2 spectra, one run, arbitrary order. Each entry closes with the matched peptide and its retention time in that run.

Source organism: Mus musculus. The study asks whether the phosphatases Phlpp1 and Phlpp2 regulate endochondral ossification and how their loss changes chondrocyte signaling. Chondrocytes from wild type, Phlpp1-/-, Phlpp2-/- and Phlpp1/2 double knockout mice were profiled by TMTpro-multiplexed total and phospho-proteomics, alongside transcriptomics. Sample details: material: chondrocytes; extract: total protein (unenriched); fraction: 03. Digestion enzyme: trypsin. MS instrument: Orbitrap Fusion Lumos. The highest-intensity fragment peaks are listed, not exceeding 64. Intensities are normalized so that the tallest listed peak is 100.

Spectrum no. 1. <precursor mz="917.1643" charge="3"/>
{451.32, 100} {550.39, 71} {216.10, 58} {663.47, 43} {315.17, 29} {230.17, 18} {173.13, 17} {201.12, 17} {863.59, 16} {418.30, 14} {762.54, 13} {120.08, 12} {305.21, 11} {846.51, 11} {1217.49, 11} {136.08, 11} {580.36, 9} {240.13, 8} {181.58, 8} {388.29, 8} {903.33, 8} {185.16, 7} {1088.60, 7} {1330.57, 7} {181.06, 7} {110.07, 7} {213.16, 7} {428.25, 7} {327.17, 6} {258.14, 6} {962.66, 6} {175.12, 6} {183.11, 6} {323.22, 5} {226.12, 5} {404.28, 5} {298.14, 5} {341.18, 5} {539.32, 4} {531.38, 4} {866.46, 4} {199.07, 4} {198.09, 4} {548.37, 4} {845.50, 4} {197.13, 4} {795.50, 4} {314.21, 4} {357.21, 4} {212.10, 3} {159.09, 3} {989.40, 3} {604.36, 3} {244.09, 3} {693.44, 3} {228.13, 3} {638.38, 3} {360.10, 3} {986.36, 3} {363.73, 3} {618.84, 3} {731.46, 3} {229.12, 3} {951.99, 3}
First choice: SQVLDDEDSNNITVGSLVTVLVK[TMTpro], secure
Identified fragments: y1 at 451.32, y2 at 550.39, b2 at 216.10, y3 at 663.47, b3 at 315.17, int TV-CO at 173.13, int TV at 201.12, y5 at 863.59, y4 at 762.54, cleaved tag at 305.21, b11 at 1217.49, int TVG-H2O at 240.13, int VL-CO at 185.16, b12 at 1330.57, int VL at 213.16, b4 at 428.25, int TVG at 258.14, y6 at 962.66, int TV-H2O at 183.11, b3-NH3 at 298.14, b2-NH3 at 199.07, b2-H2O at 198.09, int ITV at 314.21, int VGSL at 357.21, b9 at 989.40, int QV at 228.13, int DDE at 360.10, int LD at 229.12
Retention time: 120.7 min

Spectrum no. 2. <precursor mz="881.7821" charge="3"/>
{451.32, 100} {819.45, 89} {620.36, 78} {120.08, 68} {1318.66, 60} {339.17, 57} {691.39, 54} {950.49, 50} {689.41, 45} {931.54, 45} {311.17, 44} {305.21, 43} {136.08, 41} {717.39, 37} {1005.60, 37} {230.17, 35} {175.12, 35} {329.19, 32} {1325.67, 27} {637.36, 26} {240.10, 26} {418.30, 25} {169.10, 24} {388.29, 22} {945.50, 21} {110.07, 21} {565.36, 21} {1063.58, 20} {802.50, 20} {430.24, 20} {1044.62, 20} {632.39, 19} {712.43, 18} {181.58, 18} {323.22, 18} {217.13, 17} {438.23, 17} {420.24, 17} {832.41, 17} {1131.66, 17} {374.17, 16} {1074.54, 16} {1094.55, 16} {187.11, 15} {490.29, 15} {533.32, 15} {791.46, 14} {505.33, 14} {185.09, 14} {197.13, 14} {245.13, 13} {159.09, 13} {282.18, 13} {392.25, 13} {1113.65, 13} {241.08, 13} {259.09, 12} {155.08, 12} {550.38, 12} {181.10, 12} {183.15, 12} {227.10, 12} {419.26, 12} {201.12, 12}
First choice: [TMTpro]-SLDAQMLFDPFELDTSVTPGR, secure
Identified fragments: b5 at 819.45, b3 at 620.36, immonium F at 120.08, y12 at 1318.66, b4 at 691.39, b6 at 950.49, cleaved tag at 305.21, y7 at 717.39, y1 at 175.12, y3 at 329.19, b9 at 1325.67, y9 at 945.50, b7 at 1063.58, y4 at 430.24, y8 at 832.41, int PFE at 374.17, y10 at 1074.54, a5 at 791.46, b2 at 505.33, b1 at 392.25
Retention time: 124.9 min